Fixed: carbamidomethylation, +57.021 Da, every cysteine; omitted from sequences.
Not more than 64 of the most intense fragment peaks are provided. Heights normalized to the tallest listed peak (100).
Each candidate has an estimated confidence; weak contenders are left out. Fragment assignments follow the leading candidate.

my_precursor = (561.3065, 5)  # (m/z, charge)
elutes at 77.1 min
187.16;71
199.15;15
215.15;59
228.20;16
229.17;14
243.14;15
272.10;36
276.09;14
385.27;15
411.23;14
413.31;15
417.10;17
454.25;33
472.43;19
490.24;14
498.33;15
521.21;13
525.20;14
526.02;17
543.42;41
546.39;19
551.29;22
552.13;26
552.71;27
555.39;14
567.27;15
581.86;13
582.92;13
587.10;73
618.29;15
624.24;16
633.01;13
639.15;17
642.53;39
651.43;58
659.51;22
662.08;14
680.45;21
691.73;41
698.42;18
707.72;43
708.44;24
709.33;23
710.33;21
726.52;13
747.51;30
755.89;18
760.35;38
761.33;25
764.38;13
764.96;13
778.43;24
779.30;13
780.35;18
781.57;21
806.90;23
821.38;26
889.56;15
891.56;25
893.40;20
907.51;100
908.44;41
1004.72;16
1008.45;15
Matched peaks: 276.09 (y_2 +EK), 413.31 (y_3 +H), 821.38 (y_7), 543.42 (y_9^2 +TY), 587.10 (y_10^2 +S), 651.43 (y_11^2 +E), 707.72 (y_12^2 +I), 472.43 (y_12^3), 272.10 (b_3 +AAE), 385.27 (b_4 +I), 581.86 (b_11^2), 764.38 (y_6 or y_13^2), 806.90 (y_21^3 or b_15-H2O^2)
Candidate: AAEIPNIKPDILIIESTYGTHIHEK
Probability: 99%
PTMs: none; Share of listed intensity explained: 25%; Bonds covered: 10 of 24; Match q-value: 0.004; From protein: Cleavage and polyadenylation specificity factor subunit 3 (Cpsf3, Q9QXK7); Protein positions: 190-214; Protein's organism: Mus musculus; Precursor neutral mass: 2801.496 Da; Peptide ends: one end was not made by the enzyme; Stretches of unproven order: A1-E3, P5-I11, T17-Y18, G19-I22, E24-K25

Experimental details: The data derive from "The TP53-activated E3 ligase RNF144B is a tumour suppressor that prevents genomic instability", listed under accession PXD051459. Derived from Mus musculus. The sample: material: oncogene-expressing (E1A, HRas G12V) mouse embryonic fibroblasts; genotype: Rnf144b knockdown (shRNA); medium: DMEM with 10% FBS. The peptides come from proteins digested with trypsin. MS instrument: Orbitrap Eclipse | fragmentation: HCD. Fragment tolerance: 0.5 m/z.